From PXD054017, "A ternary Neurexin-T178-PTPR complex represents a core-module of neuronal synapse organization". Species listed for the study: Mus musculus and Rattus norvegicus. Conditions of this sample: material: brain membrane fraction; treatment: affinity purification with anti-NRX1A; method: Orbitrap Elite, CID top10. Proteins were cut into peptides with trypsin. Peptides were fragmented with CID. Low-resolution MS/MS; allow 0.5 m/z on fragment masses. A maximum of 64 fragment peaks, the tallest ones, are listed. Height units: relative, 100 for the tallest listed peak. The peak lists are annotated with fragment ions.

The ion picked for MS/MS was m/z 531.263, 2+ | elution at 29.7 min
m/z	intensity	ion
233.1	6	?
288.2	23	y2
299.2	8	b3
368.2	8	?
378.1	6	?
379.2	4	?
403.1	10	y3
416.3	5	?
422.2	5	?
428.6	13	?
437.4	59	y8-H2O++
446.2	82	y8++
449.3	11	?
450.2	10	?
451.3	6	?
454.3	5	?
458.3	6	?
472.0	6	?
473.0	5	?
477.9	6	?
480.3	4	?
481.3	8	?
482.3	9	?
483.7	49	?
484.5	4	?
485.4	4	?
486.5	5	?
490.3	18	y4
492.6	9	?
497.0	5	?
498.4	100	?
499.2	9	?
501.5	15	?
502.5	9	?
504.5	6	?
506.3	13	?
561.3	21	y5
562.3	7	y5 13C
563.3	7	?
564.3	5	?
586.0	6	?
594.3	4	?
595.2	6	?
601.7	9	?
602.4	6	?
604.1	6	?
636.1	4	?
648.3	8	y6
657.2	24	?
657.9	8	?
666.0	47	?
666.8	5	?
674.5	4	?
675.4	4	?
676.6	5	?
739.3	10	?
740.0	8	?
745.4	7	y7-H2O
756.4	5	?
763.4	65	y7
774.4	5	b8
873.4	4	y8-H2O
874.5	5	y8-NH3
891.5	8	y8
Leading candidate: GLQN[Deamidated]SASDLR (high, 98%)
Modified residues: deamidation on N4 | Molecular formula: C42H72N14O18 | Theoretical neutral mass: 1060.5149 Da | Matched intensity: 39% | Backbone bonds with an ion: 7 of 9 | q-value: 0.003 | Measured neutral mass: 1060.511 Da | Order not fixed by the main ion series: G1-L2, L9-R10